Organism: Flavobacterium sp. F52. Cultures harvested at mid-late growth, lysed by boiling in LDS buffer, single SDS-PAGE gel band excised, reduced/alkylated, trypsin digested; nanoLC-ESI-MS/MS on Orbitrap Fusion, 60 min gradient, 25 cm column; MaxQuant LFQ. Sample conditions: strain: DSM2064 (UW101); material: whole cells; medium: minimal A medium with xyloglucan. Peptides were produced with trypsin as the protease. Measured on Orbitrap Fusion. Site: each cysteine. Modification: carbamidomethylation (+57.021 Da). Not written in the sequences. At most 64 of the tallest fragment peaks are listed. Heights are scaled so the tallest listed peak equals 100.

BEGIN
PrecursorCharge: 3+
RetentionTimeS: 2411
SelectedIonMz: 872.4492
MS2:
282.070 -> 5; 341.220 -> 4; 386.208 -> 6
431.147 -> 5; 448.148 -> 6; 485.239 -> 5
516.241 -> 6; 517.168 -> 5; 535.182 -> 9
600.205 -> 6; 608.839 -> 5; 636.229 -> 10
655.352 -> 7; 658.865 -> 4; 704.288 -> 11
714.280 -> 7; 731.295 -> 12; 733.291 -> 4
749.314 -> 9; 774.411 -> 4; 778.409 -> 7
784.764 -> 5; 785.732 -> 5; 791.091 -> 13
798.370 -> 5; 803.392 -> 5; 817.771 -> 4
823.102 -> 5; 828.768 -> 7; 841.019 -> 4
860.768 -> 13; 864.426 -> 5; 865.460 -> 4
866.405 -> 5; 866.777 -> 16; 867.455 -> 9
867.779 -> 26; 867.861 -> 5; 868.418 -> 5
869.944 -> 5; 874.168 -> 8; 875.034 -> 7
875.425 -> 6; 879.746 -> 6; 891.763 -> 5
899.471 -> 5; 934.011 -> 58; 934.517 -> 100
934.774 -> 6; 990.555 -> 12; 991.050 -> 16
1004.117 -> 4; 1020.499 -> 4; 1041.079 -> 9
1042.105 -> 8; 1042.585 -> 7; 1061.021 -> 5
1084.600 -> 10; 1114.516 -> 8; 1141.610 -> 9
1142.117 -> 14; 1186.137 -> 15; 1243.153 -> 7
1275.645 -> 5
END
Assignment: MDSNSTLPLLSFPSHKPYWVAPK (90%)
Elemental formula: C122H183N29O33S
Monoisotopic mass: 2614.3254 Da
Intensity explained: 50%
Bonds covered: 7 of 22
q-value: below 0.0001
Neutral mass: 2614.326 Da
Annotation: 448.148 b4, 517.168 b5-H2O, 535.182 b5, 636.229 b6, 655.352 y11 2+, 731.295 b7-H2O, 749.314 b7, 828.768 y22 3+, 866.777 precursor-NH3 3+, 934.011 y16 2+, 934.517 y16 2+ M+1, 990.555 y17 2+, 991.050 y17 2+ M+1, 1041.079 y18 2+, 1084.600 y19 2+, 1141.610 y20 2+, 1142.117 y20 2+ M+1